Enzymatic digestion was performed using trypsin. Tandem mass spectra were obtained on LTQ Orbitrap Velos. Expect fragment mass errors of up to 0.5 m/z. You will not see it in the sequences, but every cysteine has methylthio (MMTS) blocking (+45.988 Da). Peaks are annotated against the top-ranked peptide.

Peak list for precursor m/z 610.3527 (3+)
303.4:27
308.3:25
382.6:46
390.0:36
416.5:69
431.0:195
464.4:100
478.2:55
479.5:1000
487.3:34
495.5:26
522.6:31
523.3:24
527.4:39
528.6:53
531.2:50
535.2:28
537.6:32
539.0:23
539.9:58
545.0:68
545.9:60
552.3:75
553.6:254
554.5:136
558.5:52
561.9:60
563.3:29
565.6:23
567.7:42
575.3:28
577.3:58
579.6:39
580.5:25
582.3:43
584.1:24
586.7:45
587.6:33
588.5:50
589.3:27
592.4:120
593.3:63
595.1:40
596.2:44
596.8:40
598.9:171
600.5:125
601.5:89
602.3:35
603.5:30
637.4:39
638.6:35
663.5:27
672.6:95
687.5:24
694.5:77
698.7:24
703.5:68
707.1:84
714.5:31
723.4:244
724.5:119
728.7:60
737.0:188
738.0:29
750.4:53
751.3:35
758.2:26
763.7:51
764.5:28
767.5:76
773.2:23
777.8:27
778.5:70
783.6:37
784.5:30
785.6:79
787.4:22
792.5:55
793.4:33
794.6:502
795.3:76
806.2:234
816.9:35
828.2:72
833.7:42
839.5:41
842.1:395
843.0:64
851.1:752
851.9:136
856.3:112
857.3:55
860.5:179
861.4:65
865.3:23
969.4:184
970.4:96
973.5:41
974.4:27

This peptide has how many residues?
Residues: 17.

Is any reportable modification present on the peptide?
No modification to report.

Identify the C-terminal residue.
K (lysine).

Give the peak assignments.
[(431.0, "y(8)++"), (592.4, "y(6)-H2O"), (672.6, "y(13)++"), (723.4, "y(7)"), (724.5, "y(7) isotope"), (737.0, "y(14)++"), (794.6, "y(15)++"), (842.1, "b(16)++"), (851.1, "y(16)++"), (856.3, "b(8)"), (857.3, "b(8) isotope"), (860.5, "y(8)"), (861.4, "y(8) isotope"), (969.4, "b(9)"), (970.4, "b(9) isotope"), (973.5, "y(9)"), (974.4, "y(9) isotope")]

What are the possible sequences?
  KLDEEVAALHLGHLGVK 90%

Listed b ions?
b8, b9 and b16.

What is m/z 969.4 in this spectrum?
The m/z 969.4 peak is b(9), meaning the first 9 residues (KLDEEVAAL), charge 1+.

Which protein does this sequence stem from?
Adenosylhomocysteinase (BEMITA_LOCUS2048, A0A7S5LJW1), residues 390 to 406.